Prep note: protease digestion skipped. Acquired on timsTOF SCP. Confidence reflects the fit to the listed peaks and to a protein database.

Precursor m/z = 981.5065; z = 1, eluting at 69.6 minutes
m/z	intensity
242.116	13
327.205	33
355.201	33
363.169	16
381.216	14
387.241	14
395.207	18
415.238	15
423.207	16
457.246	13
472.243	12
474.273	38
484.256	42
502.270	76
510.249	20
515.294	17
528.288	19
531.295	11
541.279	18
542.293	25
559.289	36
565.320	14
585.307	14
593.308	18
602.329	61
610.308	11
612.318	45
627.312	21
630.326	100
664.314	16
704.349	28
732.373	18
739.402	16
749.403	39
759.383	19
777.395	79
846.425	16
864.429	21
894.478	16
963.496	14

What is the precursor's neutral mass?
M = (m/z − 1.00728) × 1 = 980.499 Da.

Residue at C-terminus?
Valine (V)

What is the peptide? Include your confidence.
SPGLFGAFSV
How sure: high

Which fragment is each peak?
  242.116 b3
  327.205 a4
  355.201 b4
  363.169 GAFS internal
  415.238 PGLF internal
  423.207 FGAF internal
  474.273 a5
  484.256 b5-H2O
  502.270 b5
  531.295 a6
  541.279 b6-H2O
  559.289 b6
  602.329 a7
  612.318 b7-H2O
  627.312 y6
  630.326 b7
  749.403 a8
  759.383 b8-H2O
  777.395 b8
  846.425 b9-H2O
  864.429 b9
  894.478 y9
  963.496 precursor-H2O

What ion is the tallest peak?
What appears at m/z 630.326 is b7, namely the first 7 residues (SPGLFGA), charge 1+.

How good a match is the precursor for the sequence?
The mass error is +2.5 ppm, as the calculated m/z is 981.5040.